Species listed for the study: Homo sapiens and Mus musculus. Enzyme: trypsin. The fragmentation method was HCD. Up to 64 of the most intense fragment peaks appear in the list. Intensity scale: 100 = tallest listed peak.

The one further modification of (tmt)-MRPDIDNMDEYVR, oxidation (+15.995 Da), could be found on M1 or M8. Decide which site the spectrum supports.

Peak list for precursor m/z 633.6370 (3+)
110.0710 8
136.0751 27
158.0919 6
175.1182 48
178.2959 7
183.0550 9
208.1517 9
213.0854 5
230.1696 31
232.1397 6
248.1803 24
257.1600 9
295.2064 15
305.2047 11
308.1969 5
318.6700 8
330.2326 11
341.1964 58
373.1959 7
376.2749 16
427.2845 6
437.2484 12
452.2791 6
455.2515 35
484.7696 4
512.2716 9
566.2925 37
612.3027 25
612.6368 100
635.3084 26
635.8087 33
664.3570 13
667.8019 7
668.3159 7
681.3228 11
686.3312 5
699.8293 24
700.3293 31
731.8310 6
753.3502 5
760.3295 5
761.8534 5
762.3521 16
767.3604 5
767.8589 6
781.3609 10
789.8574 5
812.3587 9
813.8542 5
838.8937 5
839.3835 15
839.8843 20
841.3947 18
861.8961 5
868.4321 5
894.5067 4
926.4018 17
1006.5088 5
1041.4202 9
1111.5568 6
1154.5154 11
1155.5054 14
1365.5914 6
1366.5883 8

The modified residue is M1: (tmt)-M(ox)RPDIDNMDEYVR. The evidence from y7 at 926.4018, y8 at 1041.4202 and y9 at 1154.5154 fits M1 and not M8.

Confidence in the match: 0.99
Peaks accounted for: {"175.1182": "y1", "437.2484": "y3", "566.2925": "y4", "681.3228": "y5", "812.3587": "y6", "926.4018": "y7", "1041.4202": "y8", "1154.5154": "y9", "1366.5883": "y11", "761.8534": "y12 2+", "373.1959": "b4 2+", "731.8310": "b10 2+", "158.0919": "y1-NH3", "257.1600": "y2-NH3", "612.3027": "precursor-CH4SO 3+", "136.0751": "immonium Y", "230.1696": "intact tag"}